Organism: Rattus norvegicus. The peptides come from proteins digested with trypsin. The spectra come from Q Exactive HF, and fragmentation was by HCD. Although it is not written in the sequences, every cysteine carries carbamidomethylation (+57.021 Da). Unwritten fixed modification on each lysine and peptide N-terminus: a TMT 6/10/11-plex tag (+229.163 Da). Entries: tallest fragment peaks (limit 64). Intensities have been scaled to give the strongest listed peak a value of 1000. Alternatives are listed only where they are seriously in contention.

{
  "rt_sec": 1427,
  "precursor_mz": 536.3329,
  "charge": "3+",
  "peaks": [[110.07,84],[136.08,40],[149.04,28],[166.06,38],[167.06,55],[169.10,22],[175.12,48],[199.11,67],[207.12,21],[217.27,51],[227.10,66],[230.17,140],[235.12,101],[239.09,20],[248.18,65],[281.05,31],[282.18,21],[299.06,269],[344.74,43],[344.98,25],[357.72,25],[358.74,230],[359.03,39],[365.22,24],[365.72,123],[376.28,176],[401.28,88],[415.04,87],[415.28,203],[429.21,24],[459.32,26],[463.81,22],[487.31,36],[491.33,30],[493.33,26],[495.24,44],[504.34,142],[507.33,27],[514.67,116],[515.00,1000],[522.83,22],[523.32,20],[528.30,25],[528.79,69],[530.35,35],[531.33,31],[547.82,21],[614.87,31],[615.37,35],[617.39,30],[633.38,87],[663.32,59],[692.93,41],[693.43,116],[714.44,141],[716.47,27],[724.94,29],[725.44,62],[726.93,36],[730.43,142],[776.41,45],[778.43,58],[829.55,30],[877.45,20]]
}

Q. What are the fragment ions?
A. 376.28 -> y1; 523.32 -> y2; 778.43 -> y5; 716.47 -> b2; 358.74 -> b2^2; 829.55 -> b3; 415.28 -> b3^2; 463.81 -> b4^2; 507.33 -> b5^2; 459.32 -> y2-CH4SO; 617.39 -> y4-CH4SO; 714.44 -> y5-CH4SO; 515.00 -> precursor-CH4SO^3; 230.17 -> cleaved tag

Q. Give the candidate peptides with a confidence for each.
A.
* KELPSAM[+15.9949]K | 99%

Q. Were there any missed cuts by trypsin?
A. 1 altogether: after K1.